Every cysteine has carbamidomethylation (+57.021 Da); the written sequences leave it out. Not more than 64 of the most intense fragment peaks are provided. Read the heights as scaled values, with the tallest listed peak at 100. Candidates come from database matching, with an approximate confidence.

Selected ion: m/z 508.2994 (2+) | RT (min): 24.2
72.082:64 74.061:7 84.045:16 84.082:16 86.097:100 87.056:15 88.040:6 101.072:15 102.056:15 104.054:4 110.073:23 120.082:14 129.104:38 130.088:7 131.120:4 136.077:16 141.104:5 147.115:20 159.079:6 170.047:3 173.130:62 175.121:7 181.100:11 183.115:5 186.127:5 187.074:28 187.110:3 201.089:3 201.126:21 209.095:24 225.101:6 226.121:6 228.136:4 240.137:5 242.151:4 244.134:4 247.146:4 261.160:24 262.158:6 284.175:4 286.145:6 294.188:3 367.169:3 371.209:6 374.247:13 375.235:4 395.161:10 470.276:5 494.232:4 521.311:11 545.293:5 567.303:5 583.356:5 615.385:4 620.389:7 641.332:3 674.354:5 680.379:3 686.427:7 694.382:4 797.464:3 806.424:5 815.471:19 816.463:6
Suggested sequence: TVEALQNLK
Match confidence: strong
Also possible: n/a
Modified residues: none
Formula: C44H78N12O15
Monoisotopic mass: 1014.5710 Da
Explained intensity: 59%
Bond coverage: 5 of 8
Source protein: Acidic leucine-rich nuclear phosphoprotein 32 family member E (ANP32E, Q9BTT0)
Species: Homo sapiens
Order not fixed by the main ion series: T1-V2, L5-Q6, N7-L8
Fragment matches: 72.082 is imm(V), 74.061 is a1, 84.045 is imm(E-H2O), 84.082 is imm(K-NH3), 86.097 is imm(L/I), 87.056 is imm(N), 101.072 is imm(Q), 102.056 is imm(E), 129.104 is y1-H2O, 130.088 is y1-NH3, 147.115 is y1, 173.130 is a2, 183.115 is b2-H2O, 201.089 is int(EA), 201.126 is b2, 228.136 is int(NL), 242.151 is int(LQ), 374.247 is y3, 615.385 is y5, 686.427 is y6, 797.464 is y7-H2O, 815.471 is y7

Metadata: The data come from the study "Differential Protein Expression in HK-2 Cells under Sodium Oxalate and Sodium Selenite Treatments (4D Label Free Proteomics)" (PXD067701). Source species: Homo sapiens. Recorded for this sample: strain: HK-2; material: cells. Enzyme: trypsin. How were the spectra acquired? On Q Exactive, using HCD.